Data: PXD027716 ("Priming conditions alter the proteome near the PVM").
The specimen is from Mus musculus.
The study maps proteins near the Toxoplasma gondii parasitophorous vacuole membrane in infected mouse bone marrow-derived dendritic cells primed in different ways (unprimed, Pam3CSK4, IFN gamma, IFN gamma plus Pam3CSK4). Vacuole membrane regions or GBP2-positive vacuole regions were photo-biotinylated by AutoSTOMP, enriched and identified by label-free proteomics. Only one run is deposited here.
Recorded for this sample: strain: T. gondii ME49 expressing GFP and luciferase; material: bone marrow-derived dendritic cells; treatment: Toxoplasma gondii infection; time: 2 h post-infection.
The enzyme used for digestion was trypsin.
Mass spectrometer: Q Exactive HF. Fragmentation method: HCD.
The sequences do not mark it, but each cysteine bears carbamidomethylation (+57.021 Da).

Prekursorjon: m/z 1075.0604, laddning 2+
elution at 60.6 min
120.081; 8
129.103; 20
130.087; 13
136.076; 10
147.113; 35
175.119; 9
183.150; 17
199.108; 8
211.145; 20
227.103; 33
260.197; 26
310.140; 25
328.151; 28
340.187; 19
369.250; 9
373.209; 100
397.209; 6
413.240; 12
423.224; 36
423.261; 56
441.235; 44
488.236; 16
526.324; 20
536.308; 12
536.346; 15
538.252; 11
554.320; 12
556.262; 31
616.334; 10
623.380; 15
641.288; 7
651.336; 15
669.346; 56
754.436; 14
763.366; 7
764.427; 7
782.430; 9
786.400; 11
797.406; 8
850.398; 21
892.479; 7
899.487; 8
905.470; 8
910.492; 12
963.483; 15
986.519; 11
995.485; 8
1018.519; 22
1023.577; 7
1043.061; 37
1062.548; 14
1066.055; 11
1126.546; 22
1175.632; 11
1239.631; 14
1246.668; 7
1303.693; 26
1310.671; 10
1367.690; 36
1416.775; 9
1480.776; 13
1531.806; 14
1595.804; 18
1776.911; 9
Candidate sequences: {"LPETIDLGALYLSM[Oxidation]KDPEK": 0.99}
Modifications: oxidation on M14 | Calculated mass: 2148.1024 Da | Precursor mass error: +1.8 ppm | Matched intensity: 85% | Bond coverage: 17 of 18 | Protein match: Pleckstrin (Plek, Q9JHK5) | Location: 120-138 | Protein's organism: Mus musculus | Order not fixed by the main ion series: P17-E18
Fragment ions: y3 = 373.209; b6 = 669.346; b4 = 441.235; precursor-CH4SO++ = 1043.061; b4-H2O = 423.224; y12 = 1367.690; y1 = 147.113; internal-PE = 227.103; internal-PETID = 556.262; internal-PET = 328.151; y12-CH4SO = 1303.693; internal-PET-H2O = 310.140; y9 = 1126.546; y18++ = 1018.519; y7 = 850.398; y1-H2O = 129.103; a5 = 526.324; b2 = 211.145; b3 = 340.187; y14 = 1595.804; a2 = 183.150; y4 = 488.236; b6-H2O = 651.336; y8 = 963.483; y10 = 1239.631; y9-CH4SO = 1062.548; y14-CH4SO = 1531.806; a7 = 754.436; y13 = 1480.776; y1-NH3 = 130.087; b5-H2O = 536.308; b9 = 910.492; a4 = 413.240; b5 = 554.320; y7-CH4SO = 786.400; precursor-H2O++ = 1066.055; y10-CH4SO = 1175.632; y18-CH4SO++ = 986.519; y11 = 1310.671; imm Y = 136.076; y5 = 616.334; y13-CH4SO = 1416.775; b16 = 1776.911; b7 = 782.430; y16++ = 905.470; y8-CH4SO = 899.487; internal-PE-CO = 199.108; b10 = 1023.577; b9-H2O = 892.479; y11-CH4SO = 1246.668; b7-H2O = 764.427; y6 = 763.366